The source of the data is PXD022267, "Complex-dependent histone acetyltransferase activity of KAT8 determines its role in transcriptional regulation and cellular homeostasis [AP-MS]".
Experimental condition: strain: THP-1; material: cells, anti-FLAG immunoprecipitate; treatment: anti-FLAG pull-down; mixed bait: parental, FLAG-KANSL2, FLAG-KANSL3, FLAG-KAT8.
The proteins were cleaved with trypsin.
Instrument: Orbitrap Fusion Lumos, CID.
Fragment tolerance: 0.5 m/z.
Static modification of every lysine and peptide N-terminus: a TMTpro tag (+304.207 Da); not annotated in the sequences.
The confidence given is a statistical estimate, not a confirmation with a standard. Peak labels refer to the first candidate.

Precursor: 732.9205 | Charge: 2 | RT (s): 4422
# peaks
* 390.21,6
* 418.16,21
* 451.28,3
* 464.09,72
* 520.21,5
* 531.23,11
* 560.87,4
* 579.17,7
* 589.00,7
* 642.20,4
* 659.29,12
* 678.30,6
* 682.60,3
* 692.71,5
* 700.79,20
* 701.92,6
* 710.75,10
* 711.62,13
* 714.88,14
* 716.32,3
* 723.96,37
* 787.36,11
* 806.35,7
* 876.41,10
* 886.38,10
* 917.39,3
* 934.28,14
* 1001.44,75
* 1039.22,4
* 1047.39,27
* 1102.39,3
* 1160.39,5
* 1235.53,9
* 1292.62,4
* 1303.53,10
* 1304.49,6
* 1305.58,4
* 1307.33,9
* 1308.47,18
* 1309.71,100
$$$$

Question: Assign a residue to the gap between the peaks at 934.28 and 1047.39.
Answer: Measured gap 113.11 versus residue mass 113.08: a match to leucine or isoleucine (L/I).

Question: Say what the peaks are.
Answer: y4 464.09, y5 579.17, y6 678.30, y7 806.35, y8 934.28, y9 1047.39, b1 418.16, b2 531.23, b3 659.29, b4 787.36, b5 886.38, b6 1001.44, b7 1102.39, y8-NH3 917.39, b3-NH3 642.20, a1 390.21, prec-H2O(2+) 723.96

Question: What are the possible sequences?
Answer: LLQQVDTSTR, 0.99

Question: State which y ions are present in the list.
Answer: y4, y5, y6, y7, y8 and y9.

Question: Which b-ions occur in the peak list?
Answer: b1, b2, b3, b4, b5, b6 and b7.

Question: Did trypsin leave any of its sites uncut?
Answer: None.